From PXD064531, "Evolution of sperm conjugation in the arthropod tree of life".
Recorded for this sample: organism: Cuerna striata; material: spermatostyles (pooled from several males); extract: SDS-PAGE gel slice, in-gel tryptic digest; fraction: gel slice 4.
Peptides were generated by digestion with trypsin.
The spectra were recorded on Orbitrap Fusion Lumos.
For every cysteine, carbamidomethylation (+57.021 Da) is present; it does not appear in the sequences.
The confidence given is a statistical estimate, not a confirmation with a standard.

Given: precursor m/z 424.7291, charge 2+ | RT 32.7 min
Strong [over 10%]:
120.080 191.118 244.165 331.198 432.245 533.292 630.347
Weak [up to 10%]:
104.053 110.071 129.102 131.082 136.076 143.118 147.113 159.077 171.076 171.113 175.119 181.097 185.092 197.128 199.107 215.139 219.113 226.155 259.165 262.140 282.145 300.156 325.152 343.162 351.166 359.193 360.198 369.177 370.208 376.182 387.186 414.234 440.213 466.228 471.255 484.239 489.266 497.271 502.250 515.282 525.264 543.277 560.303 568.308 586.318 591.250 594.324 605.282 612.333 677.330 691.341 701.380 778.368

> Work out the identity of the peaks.
120.080  imm F
129.102  y1-H2O
147.113  y1
171.113  int PT-CO
181.097  int PT-H2O
185.092  int SP
191.118  a2
199.107  int PT
219.113  b2
226.155  y2-H2O
244.165  y2
282.145  int PTT-H2O
300.156  int PTT
331.198  y3
387.186  int PTTS
414.234  y4-H2O
432.245  y4
484.239  int PTTSP
515.282  y5-H2O
533.292  y5
612.333  y6-H2O
630.347  y6
701.380  y7

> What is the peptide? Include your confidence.
FAPTTSPK
Confidence: near certain, 99%

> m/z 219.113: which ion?
m/z 219.113: b2, the first 2 residues (FA), charge 1+.

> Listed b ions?
b2.

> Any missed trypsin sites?
No missed cleavages.

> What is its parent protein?
Glutathione peroxidase (g.18773, A0A1B6H3F7, Cuerna arida), residues 180 to 187; it is shared, with other genes numbering 1.